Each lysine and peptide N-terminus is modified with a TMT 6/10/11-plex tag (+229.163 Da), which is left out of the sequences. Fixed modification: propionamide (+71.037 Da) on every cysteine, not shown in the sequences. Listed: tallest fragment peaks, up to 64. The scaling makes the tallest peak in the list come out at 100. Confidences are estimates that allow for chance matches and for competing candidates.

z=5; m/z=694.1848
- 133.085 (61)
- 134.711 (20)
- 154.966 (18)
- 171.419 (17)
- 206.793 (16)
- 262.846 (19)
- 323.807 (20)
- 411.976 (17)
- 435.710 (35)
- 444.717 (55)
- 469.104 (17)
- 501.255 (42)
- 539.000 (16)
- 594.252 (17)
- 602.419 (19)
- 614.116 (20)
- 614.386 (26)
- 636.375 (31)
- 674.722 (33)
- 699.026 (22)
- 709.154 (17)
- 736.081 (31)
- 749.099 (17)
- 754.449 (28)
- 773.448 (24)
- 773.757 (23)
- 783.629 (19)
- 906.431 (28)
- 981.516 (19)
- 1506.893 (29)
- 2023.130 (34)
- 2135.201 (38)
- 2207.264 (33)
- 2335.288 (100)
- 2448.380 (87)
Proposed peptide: DGSASGTTLLEALDCILPPTRPTDKPLR, 90%
Elemental formula: C145[13C]8H258N38[15N]2O48S; Backbone bonds with an ion: 8 of 27; Protein: Elongation factor 1-alpha 1 (Eef1a1, P10126); Residues: 220-247; Taxon: Mus musculus; Measured neutral mass: 3465.888 Da
Marked peaks:
y14+++ 636.375
y15+++ 674.722
y17+++ 736.081
b8 906.431
y11 1506.893
y16 2135.201
y18 2335.288
y19 2448.380

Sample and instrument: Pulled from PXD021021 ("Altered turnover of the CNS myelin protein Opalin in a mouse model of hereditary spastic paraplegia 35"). This one is from Mus musculus. Sample details: material: brain myelin; mixed conditions: wild type and FA2H knockout at 6, 13 and 17 months. Proteins were subjected to digestion with trypsin. Recorded on LTQ Orbitrap Velos. Where isotope peaks gave a fragment's charge, it was converted to its singly charged m/z.